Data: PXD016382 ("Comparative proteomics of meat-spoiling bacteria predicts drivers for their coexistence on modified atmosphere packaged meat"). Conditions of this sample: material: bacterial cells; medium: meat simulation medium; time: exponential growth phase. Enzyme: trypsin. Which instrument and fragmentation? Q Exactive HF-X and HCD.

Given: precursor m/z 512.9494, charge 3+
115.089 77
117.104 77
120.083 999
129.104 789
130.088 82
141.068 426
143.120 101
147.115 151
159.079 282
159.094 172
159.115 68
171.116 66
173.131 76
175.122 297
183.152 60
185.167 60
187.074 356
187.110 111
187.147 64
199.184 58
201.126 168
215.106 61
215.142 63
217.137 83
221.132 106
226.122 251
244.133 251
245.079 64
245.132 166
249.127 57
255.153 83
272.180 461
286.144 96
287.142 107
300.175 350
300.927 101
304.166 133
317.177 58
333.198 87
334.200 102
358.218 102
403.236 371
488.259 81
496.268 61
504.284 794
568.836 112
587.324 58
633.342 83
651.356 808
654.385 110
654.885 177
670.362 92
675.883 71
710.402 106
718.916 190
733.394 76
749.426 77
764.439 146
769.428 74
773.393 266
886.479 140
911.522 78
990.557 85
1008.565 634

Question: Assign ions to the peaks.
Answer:
m/z 120.083: imm F
m/z 159.079: a2
m/z 173.131: internal-TV-CO
m/z 175.122: y1
m/z 187.074: b2
m/z 187.110: internal-DV-CO
m/z 201.126: internal-TV
m/z 215.106: internal-DV
m/z 217.137: internal-PF-CO
m/z 221.132: internal-FT-CO
m/z 244.133: y4-NH3++
m/z 245.132: internal-PF
m/z 249.127: internal-FT
m/z 286.144: b3
m/z 287.142: y2-NH3
m/z 304.166: y2
m/z 317.177: y5-H2O++
m/z 358.218: internal-PFI
m/z 403.236: y3
m/z 488.259: internal-DKPF
m/z 496.268: y8-NH3++
m/z 504.284: y4
m/z 568.836: y9++
m/z 633.342: y5-H2O
m/z 651.356: y5
m/z 675.883: y11++
m/z 733.394: y12++
m/z 764.439: y6
m/z 773.393: b7
m/z 886.479: b8
m/z 990.557: y8-H2O
m/z 1008.565: y8

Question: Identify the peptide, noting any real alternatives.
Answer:
- ADVDKPFIFTVER (high, 99%)

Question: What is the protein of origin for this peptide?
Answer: Lipoprotein (CNY62_11720, A0A1D2LD85, Brochothrix thermosphacta), residues 50 to 62.

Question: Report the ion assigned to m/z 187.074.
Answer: Ion: b2. m/z: 187.074. Corresponds to the first 2 residues (AD), charge 1+.